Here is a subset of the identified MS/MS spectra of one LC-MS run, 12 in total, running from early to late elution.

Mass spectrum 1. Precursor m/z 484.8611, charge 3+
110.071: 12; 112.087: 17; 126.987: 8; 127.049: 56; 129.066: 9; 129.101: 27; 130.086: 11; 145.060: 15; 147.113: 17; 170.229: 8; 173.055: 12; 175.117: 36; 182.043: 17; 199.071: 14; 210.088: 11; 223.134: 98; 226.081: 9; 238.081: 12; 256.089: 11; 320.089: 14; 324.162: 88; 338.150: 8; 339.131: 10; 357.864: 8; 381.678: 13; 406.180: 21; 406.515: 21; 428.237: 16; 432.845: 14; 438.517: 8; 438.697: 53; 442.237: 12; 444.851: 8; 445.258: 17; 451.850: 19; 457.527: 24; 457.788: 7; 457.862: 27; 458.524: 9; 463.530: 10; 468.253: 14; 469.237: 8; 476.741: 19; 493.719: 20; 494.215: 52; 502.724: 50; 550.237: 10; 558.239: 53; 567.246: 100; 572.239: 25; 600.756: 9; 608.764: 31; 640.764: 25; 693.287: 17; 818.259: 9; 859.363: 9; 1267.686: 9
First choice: GDM(+15.99)EQNDSDNRR - 0.99
Error: -5.5 ppm
Intensity explained: 58%
Neutral mass: 1451.561 Da
Peak assignments:
ion	m/z
Imm-R-NH3	112.087
a2	145.060
b2	173.055
y1	175.117
y3++	223.134
b3-CH4SO	256.089
b3	320.089
y5++	324.162
y6++	381.678
y3-NH3	428.237
y7++	438.697
y3	445.258
precursor-CH4SO+++	463.530
y8-H2O++	493.719
y8-NH3++	494.215
y8++	502.724
y9-H2O++	558.239
y9++	567.246
y10-CH4SO++	608.764
y10++	640.764
y7-NH3	859.363

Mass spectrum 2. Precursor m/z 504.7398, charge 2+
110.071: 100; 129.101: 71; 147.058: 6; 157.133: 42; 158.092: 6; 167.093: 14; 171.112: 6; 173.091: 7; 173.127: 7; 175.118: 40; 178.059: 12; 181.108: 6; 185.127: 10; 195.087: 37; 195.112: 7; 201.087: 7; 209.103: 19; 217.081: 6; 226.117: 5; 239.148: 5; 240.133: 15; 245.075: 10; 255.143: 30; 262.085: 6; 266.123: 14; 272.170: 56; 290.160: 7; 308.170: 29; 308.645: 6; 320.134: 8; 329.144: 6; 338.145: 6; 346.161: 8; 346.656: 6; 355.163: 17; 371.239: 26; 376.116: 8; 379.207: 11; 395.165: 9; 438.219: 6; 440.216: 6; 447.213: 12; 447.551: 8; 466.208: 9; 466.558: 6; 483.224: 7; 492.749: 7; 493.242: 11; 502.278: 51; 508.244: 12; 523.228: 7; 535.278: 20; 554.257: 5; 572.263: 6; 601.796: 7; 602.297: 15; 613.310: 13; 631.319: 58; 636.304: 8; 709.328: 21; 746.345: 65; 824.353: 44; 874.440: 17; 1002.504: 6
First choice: ALDC[+71.0371]SSSVR - 0.90
Neutral mass: 1007.465 Da
Peak assignments:
ion	m/z
a2	157.133
y1-NH3	158.092
y1	175.118
b2	185.127
y6-H2O++	346.161
y6-NH3++	346.656
y6++	355.163
y5	535.278
y6	709.328
y7	824.353
Likely interfering peptide: LGHAEQKDEMVPR (3+, m/z 503.92): b2 171.112, y2 272.170, b3 308.170, y3 371.239, b4 379.207, y4 502.278, y5 631.319, b6 636.304, y6 746.345, y7 874.440, y8 1002.504

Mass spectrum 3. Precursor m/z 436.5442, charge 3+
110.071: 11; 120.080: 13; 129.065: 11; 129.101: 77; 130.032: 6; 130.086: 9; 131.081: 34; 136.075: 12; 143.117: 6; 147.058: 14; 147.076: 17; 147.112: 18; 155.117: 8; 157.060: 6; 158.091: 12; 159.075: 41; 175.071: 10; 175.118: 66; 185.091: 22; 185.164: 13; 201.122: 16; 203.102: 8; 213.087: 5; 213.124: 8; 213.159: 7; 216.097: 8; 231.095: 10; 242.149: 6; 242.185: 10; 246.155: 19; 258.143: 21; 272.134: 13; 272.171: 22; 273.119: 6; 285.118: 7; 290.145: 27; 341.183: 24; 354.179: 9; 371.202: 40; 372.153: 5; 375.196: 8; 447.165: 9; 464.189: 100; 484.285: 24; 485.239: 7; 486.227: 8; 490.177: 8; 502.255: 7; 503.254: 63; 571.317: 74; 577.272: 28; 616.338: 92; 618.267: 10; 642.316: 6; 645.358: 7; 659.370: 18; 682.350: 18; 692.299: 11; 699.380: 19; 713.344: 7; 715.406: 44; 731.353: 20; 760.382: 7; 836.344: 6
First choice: LKTEGSDLC[+71.0371]DR - 0.90
Neutral mass: 1306.611 Da
Peak assignments:
ion	m/z
y1-NH3	158.091
y1	175.118
b2	242.185
y2-H2O	272.134
y2-NH3	273.119
y2	290.145
y3-NH3	447.165
y3	464.189
y4	577.272
y5	692.299
b7-H2O	713.344
b7	731.353
y7	836.344
Likely interfering peptide: SAVLQEAR (2+, m/z 437.24): b2 159.075, y2 246.155, b3 258.143, y3 375.196, y4 503.254, y5 616.338, y6 715.406

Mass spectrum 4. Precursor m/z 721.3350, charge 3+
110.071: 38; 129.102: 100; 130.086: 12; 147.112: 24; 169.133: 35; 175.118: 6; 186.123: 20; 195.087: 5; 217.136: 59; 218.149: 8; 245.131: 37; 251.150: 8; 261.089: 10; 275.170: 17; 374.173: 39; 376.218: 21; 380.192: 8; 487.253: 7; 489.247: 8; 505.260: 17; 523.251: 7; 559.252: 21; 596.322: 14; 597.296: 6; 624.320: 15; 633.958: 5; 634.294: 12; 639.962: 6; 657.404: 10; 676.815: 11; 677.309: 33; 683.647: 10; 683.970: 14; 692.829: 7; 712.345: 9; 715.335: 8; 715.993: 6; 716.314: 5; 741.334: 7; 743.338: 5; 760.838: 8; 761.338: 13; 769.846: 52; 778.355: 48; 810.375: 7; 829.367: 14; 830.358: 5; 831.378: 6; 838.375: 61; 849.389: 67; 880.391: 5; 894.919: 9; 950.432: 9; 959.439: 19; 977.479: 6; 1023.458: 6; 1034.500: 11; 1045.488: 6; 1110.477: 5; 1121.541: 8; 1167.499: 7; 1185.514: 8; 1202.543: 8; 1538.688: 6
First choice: LMELHGEGSSSGKATGDETGAK - 0.99
Error: -5.8 ppm
Intensity explained: 84%
Neutral mass: 2160.983 Da
Peak assignments:
ion	m/z
Imm-H	110.071
y1-H2O	129.102
y1-NH3	130.086
y1	147.112
internal-GK	186.123
internal-HG	195.087
a2	217.136
y2	218.149
b2	245.131
internal-LH	251.150
internal-ME	261.089
y3	275.170
b3	374.173
y4	376.218
internal-ELH	380.192
b4	487.253
y10++	489.247
y5	505.260
a5	596.322
b5	624.320
y20+++	639.962
y15++	676.815
y7	677.309
b14++	692.829
precursor-H2O+++	715.335
y16++	741.334
y17-H2O++	760.838
y17-H2O++ M+1	761.338
y17++	769.846
y8	778.355
b7	810.375
b17++	829.367
y9-H2O	831.378
y18++	838.375
y9	849.389
y19++	894.919
y20-H2O++	950.432
y20++	959.439
y10	977.479
b10-H2O	1023.458
y11	1034.500
b11-H2O	1110.477
y12	1121.541
b12-H2O	1167.499
b12	1185.514
y17	1538.688

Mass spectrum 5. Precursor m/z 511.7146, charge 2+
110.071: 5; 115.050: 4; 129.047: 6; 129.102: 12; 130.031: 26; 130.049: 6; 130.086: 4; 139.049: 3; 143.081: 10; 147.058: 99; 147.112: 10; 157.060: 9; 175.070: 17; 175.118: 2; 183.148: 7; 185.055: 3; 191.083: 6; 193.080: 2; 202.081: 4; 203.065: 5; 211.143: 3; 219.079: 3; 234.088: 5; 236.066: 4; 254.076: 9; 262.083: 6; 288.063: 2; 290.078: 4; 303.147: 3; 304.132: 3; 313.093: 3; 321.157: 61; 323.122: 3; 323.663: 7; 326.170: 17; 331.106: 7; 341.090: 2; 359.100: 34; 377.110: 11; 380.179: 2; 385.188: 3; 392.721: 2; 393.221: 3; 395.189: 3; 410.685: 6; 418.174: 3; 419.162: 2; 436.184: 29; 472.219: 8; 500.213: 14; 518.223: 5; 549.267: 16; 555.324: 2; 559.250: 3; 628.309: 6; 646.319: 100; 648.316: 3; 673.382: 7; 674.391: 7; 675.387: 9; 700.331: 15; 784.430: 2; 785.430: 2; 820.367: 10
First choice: DSC[+71.0371]PLDC[+71.0371]K - 0.90
Neutral mass: 1021.415 Da
Peak assignments:
ion	m/z
y1-H2O	129.102
y1-NH3	130.086
y1	147.112
a2	175.070
internal-PL-CO	183.148
b2-H2O	185.055
b2	203.065
internal-PL	211.143
internal-SC[+71.0371]-CO	234.088
internal-SC[+71.0371]	262.083
internal-DC[+71.0371]	290.078
y2-H2O	303.147
y2-NH3	304.132
y2	321.157
y5++	323.663
internal-PLD	326.170
b3-H2O	359.100
b3	377.110
internal-C[+71.0371]PL	385.188
y6++	410.685
y3-H2O	418.174
y3-NH3	419.162
y3	436.184
internal-SC[+71.0371]PL	472.219
internal-C[+71.0371]PLD	500.213
y4	549.267
y5-H2O	628.309
y5	646.319
y6	820.367

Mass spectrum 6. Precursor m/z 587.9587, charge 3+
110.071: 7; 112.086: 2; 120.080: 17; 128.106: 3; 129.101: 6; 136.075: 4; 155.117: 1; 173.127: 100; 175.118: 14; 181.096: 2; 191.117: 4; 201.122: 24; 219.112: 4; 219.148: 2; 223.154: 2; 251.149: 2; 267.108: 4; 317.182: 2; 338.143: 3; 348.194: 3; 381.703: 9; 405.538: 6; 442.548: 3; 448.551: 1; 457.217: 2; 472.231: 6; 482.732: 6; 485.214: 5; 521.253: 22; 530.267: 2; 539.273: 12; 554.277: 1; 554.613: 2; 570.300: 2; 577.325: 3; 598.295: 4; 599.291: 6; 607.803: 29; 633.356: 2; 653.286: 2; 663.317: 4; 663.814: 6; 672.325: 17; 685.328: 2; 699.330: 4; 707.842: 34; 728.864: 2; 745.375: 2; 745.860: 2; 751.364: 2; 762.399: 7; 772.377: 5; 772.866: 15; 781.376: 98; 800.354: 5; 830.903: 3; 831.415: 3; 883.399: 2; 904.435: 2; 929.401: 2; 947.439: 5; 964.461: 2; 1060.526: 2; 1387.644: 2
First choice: TVFAEHISDEC[+71.0371]KRR - 0.90
Neutral mass: 1760.854 Da
Peak assignments:
ion	m/z
Imm-H	110.071
Imm-R-NH3	112.086
Imm-F	120.080
a2	173.127
y1	175.118
internal-FA-CO	191.117
b2	201.122
internal-FA	219.112
internal-HI-CO	223.154
internal-HI	251.149
internal-EH	267.108
y4++	317.182
internal-AEH	338.143
b3	348.194
y5++	381.703
y11+++	472.231
y7++	482.732
internal-FAEH	485.214
y12+++	521.253
y8++	539.273
y13+++	554.277
y13+++ M+1	554.613
y9-NH3++	599.291
y9++	607.803
y4	633.356
y10-H2O++	663.317
y10-NH3++	663.814
y10++	672.325
b6	685.328
y11-NH3++	699.330
y11++	707.842
y5-NH3	745.375
y5	762.399
y12-H2O++	772.377
y12-NH3++	772.866
y12++	781.376
y13++	830.903
y7	964.461

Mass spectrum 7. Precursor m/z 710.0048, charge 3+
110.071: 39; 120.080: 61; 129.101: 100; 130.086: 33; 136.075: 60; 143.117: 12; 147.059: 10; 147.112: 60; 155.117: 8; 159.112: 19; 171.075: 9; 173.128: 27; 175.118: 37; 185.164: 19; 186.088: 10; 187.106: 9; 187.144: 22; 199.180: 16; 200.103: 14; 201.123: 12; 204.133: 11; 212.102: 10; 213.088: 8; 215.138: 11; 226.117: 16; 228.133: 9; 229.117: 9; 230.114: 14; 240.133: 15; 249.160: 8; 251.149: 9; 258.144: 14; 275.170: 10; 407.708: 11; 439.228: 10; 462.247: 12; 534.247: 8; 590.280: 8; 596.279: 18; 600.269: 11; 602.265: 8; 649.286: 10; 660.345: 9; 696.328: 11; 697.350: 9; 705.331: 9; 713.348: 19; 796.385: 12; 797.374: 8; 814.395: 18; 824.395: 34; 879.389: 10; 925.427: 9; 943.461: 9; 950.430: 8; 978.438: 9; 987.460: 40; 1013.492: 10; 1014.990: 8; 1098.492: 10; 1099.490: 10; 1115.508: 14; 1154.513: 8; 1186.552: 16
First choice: NKDQGGLTQAQYIDC[+71.0371]FQK - 0.90
Neutral mass: 2126.993 Da
Peak assignments:
ion	m/z
Imm-F	120.080
y1-H2O	129.101
y1-NH3	130.086
Imm-Y	136.075
y1	147.112
b3-NH3++	171.075
internal-QG	186.088
internal-LT-CO	187.144
internal-QA	200.103
internal-ID-CO	201.123
internal-TQ-H2O	212.102
internal-LT	215.138
b2-NH3	226.117
internal-GGL	228.133
internal-ID	229.117
internal-TQ	230.114
y2-NH3	258.144
y2	275.170
b8++	407.708
y4	596.279
b6	600.269
y10-NH3++	649.286
b7-NH3	696.328
b7	713.348
b8-H2O	796.385
b8-NH3	797.374
b8	814.395
y6	824.395
b9-NH3	925.427
y7	987.460
b10	1013.492
y8-NH3	1098.492
y8-NH3 M+1	1099.490
y8	1115.508
y9	1186.552

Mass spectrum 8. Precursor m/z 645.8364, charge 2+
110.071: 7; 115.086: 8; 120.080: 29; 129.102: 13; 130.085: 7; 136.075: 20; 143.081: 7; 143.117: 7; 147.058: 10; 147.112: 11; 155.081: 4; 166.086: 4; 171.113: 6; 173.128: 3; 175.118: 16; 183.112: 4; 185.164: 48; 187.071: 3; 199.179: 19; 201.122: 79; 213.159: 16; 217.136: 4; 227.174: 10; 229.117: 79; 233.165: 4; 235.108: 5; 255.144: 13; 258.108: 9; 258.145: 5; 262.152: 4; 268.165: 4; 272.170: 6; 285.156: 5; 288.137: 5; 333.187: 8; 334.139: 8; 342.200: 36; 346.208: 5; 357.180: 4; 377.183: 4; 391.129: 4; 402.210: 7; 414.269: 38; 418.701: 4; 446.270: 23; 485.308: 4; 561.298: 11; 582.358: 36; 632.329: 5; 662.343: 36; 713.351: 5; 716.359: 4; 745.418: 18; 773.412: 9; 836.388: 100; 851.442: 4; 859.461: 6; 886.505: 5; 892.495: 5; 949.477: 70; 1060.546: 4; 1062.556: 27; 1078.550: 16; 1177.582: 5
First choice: DILLC[+71.0371]TDIASR - 0.90
Neutral mass: 1289.658 Da
Peak assignments:
ion	m/z
y1	175.118
internal-IL-CO	199.179
a2	201.122
internal-IL	227.174
b2	229.117
y2	262.152
internal-LC[+71.0371]	288.137
y3	333.187
b3	342.200
internal-C[+71.0371]TD	391.129
y7++	418.701
y4	446.270
y5	561.298
y6	662.343
y7	836.388
y8	949.477
y9	1062.556

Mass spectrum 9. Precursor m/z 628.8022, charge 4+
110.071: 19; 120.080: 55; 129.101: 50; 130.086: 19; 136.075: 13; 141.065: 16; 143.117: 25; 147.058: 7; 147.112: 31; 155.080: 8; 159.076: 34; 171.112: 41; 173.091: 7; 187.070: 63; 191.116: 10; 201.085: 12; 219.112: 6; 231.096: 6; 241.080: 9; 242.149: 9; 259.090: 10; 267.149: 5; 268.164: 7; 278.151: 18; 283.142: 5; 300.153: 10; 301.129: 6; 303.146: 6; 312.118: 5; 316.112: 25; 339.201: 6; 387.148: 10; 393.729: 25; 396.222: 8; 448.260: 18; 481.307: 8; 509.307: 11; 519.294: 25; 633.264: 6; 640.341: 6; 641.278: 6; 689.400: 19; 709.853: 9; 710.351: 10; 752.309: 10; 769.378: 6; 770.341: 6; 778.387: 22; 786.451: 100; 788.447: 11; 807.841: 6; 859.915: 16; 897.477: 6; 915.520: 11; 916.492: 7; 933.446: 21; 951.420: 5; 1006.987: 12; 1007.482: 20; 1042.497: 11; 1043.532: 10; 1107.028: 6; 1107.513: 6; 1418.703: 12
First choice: LGEEAFFYHSNC[+71.0371]KEPGIAGLMK - 0.90
Neutral mass: 2511.180 Da
Peak assignments:
ion	m/z
Imm-H	110.071
Imm-F	120.080
y1-H2O	129.101
y1-NH3	130.086
Imm-Y	136.075
a2	143.117
y1	147.112
internal-PG	155.080
internal-GE-CO	159.076
b2	171.112
internal-EA-CO	173.091
internal-GE	187.070
internal-AF-CO	191.116
internal-EA	201.085
internal-AF	219.112
internal-EE-CO	231.096
internal-EE-H2O	241.080
internal-GIA	242.149
internal-EE	259.090
internal-PGI	268.164
y2	278.151
b3	300.153
internal-YH	301.129
internal-C[+71.0371]K	303.146
internal-GEE	316.112
internal-PGIA	339.201
internal-GEEA	387.148
y8++	393.729
internal-PGIAG	396.222
y4	448.260
internal-PGIAGL	509.307
y5	519.294
y7	689.400
y13++	709.853
y13++ M+1	710.351
y14-H2O++	769.378
y14++	778.387
y8	786.451
y15++	859.915
y9-H2O	897.477
y16++	933.446
y17++	1006.987
y17++ M+1	1007.482
y18++	1042.497
y19++	1107.028
y13	1418.703

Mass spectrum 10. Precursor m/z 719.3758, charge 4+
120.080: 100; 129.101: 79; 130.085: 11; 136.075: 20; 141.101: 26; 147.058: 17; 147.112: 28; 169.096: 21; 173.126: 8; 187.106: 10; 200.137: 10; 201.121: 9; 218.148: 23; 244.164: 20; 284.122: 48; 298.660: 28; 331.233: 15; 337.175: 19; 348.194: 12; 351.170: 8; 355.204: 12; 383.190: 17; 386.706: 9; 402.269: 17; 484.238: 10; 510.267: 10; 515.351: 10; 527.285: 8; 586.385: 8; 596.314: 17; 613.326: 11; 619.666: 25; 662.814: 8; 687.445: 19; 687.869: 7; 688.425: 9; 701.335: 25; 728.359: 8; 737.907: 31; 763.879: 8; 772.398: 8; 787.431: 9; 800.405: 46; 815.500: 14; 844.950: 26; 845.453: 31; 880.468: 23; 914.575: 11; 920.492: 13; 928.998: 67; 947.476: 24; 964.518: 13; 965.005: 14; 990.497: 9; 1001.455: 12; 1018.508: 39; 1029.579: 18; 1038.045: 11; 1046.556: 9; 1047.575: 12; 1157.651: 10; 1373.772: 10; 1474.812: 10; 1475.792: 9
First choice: KLGNNC[+71.0371]VFAPADVTSEKDVQTALALAK - 0.90
Neutral mass: 2873.474 Da
Peak assignments:
ion	m/z
Imm-F	120.080
y1-H2O	129.101
y1-NH3	130.085
b3-H2O++	141.101
y1	147.112
internal-AP	169.096
y2-H2O	200.137
y2-NH3	201.121
y2	218.148
internal-PAD	284.122
y3	331.233
b6++	351.170
internal-PADV	383.190
y4	402.269
internal-PADVT	484.238
b5-NH3	510.267
y5	515.351
b5	527.285
y6	586.385
y18+++	619.666
y7	687.445
b6	701.335
y14++	737.907
y15++	787.431
b7	800.405
y8	815.500
y16++	844.950
y16++ M+1	845.453
y17++	880.468
y9	914.575
y18-NH3++	920.492
y18++	928.998
b8	947.476
y19++	964.518
b9	1018.508
y10	1029.579
y20++	1038.045
y13	1373.772
y14	1474.812

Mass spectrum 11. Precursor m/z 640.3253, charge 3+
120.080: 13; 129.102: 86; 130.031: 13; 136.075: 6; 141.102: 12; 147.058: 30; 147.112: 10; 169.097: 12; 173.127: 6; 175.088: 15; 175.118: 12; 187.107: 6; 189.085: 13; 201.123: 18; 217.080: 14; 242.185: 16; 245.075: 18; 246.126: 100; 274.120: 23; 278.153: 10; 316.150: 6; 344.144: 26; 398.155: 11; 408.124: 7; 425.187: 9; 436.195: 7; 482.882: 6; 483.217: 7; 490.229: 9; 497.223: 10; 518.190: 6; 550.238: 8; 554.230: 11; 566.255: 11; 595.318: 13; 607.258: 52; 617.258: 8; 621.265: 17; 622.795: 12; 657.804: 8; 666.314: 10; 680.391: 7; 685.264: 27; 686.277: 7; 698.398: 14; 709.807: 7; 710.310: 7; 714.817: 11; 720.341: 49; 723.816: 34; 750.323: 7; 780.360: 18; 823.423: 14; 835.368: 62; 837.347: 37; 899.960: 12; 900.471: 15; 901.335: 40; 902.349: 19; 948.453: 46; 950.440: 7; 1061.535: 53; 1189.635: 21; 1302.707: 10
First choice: C[+71.0371]VEDVLKLIDIGNSC[+71.0371]R - 0.90
Neutral mass: 1917.954 Da
Peak assignments:
ion	m/z
a1	147.058
y1	175.118
internal-ED-CO	217.080
internal-LK	242.185
internal-ED	245.075
a2	246.126
b2	274.120
internal-VED	344.144
y3	436.195
b4	518.190
y4	550.238
y10++	595.318
y5	607.258
b5	617.258
y6	720.341
y14++	823.423
y7	835.368
y8	948.453
y9	1061.535
y10	1189.635
y11	1302.707

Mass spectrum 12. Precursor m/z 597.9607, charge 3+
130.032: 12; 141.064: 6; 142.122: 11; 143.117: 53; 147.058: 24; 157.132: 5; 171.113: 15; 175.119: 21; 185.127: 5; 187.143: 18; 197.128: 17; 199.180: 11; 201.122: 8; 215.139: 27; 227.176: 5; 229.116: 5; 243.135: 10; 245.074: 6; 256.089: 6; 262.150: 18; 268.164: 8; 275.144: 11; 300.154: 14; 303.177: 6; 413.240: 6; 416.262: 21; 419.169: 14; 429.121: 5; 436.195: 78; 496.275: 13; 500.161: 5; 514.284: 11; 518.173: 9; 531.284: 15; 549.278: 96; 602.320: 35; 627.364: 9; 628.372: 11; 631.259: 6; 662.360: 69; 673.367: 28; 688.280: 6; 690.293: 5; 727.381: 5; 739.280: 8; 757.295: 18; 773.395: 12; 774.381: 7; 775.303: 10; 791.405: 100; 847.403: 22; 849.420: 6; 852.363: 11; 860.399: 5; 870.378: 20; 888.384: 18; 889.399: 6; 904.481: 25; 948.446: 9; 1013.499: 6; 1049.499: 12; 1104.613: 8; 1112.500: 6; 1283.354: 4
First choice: GLGTDEDSLIEIIC[+71.0371]SR - 0.90
Neutral mass: 1790.860 Da
Peak assignments:
ion	m/z
a2	143.117
b2	171.113
y1	175.119
internal-LI-CO	199.180
internal-SL	201.122
internal-IE-CO	215.139
internal-LI	227.176
internal-IE	243.135
internal-DE	245.074
y2	262.150
y4++	275.144
y3-NH3	419.169
y3	436.195
y4	549.278
y5	662.360
b7	688.280
b8-H2O	757.295
y6-H2O	773.395
y6-NH3	774.381
b8	775.303
y6	791.405
a9	860.399
b9-H2O	870.378
b9	888.384
y7	904.481
y9	1104.613
b11-H2O	1112.500

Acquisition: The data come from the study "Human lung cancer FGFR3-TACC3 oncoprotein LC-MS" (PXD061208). Species: Homo sapiens. Experimental condition: strain: A549; material: cell lysate immunoprecipitate; extract: anti-FLAG immunoprecipitation. Enzymatic digestion was performed using trypsin. MS instrument: Orbitrap Exploris 480 | fragmentation: HCD.